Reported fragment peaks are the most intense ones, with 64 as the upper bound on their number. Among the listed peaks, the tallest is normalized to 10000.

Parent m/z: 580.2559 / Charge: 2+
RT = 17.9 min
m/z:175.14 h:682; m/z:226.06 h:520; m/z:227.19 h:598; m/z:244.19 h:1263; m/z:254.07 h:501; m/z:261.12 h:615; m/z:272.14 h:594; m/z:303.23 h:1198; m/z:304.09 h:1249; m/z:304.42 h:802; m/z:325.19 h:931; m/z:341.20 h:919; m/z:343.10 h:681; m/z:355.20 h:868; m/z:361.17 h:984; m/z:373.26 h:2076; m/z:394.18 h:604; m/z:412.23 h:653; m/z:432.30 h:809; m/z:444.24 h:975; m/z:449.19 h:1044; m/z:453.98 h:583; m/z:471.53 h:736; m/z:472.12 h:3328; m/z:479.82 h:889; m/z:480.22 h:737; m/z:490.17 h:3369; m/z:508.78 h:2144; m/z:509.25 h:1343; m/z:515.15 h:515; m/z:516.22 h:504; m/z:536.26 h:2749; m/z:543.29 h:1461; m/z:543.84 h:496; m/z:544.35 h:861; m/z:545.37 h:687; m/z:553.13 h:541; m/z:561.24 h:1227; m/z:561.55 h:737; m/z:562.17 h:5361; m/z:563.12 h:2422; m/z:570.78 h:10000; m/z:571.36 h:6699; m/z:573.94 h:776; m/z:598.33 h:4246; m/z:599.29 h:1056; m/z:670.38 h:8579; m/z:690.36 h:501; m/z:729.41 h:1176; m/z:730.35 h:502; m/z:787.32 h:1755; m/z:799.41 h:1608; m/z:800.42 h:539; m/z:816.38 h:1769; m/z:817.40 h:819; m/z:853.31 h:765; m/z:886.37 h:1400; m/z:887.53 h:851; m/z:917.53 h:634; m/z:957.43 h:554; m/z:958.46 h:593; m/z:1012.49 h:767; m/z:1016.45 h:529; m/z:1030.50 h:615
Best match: SDASEPEAPEK (very high, 99%)
Modifications: none
Formula: C47H74N12O22
Precursor mass error: -5.9 ppm
Bond coverage: 6 of 10
Taxon: Prymnesium parvum
Residues whose order the peaks leave open: S1-D2, P6-E7, P9-K11
Ion assignments:
373.26 → y3
444.24 → y4
670.38 → y6
799.41 → y7
886.37 → y8
957.43 → y9
361.17 → b4
490.17 → b5
787.32 → b8
355.20 → y3-H2O
343.10 → b4-H2O
472.12 → b5-H2O
175.14 → a2
570.78 → parent-H2O²⁺
800.42 → y7 iso1
887.53 → y8 iso1

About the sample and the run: Species of origin: Prymnesium parvum. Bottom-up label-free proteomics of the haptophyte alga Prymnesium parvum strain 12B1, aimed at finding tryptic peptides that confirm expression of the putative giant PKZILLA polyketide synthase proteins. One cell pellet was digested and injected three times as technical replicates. Sample conditions: strain: 12B1; material: lyophilized cell pellet; extract: tryptic peptides (urea/SDS lysate). The protein sample was treated with trypsin for digestion. Instrument used: Orbitrap Fusion. Fragmentation used: CID. Fragments were measured at unit resolution, so match them within 0.5 m/z.